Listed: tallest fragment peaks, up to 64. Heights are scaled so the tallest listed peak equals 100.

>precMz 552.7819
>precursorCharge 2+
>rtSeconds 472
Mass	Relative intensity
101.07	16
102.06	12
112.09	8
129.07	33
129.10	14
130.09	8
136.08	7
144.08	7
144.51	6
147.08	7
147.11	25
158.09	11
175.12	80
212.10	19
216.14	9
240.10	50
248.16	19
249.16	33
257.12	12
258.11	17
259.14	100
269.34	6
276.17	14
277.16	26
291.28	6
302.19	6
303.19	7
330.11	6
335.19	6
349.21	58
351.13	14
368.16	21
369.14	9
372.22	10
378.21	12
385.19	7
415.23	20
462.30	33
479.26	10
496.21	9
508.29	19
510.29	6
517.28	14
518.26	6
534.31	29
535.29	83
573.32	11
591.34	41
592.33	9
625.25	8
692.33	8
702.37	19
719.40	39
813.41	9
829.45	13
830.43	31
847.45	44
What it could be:
1. EQQQEITTK: 0.99
Elemental formula: C45H77N13O19
Precursor mass error: +3.1 ppm
Share of listed intensity explained: 47%
Backbone bonds with an ion: 7 of 8
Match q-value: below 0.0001
From protein: Tryptophan--tRNA ligase (trpS, Q72FS1)
Residues: 115-123
Protein's organism: Nitratidesulfovibrio vulgaris
Fragment matches: 349.21 (y3) | 240.10 (b2-H2O) | 847.45 (y7) | 591.34 (y5) | 719.40 (y6) | 462.30 (y4) | 830.43 (y7-NH3) | 147.11 (y1) | 368.16 (b3-H2O) | 415.23 (y7-H2O++) | 702.37 (y6-NH3) | 248.16 (y2) | 258.11 (b2) | 101.07 (immonium Q) | 129.10 (y1-H2O) | 829.45 (y7-H2O) | 102.06 (a1) | 257.12 (QQ internal) | 573.32 (y5-H2O) | 479.26 (y8-H2O++) | 496.21 (b4-H2O) | 369.14 (b3-NH3) | 130.09 (y1-NH3) | 625.25 (b5-H2O) | 385.19 (QQQ internal)

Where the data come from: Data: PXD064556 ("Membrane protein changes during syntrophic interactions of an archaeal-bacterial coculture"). Species in the dataset: Nitratidesulfovibrio vulgaris str. Hildenborough and Methanococcus maripaludis S2. Sample conditions: material: whole cells; medium: CCMA medium, anaerobic, 37 °C; time: stationary phase. Digest: trypsin. Mass spectrometer: Orbitrap Exploris 480. Fragmentation method: HCD.